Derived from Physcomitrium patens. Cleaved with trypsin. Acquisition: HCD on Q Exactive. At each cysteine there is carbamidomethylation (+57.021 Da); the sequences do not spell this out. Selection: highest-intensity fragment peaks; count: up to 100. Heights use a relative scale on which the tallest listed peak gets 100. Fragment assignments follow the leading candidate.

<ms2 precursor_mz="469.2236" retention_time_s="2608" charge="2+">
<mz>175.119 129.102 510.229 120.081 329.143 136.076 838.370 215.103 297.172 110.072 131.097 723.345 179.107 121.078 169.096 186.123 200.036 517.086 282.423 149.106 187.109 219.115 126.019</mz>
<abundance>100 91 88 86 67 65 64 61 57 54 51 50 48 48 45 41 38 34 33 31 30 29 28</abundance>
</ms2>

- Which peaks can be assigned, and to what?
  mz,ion
136.076,Imm-Y
175.119,y_1
187.109,a_2
215.103,b_2
329.143,b_3
510.229,y_4
723.345,y_6
838.370,y_7

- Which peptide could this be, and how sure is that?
  VDNVYGDR
Match probability: 99%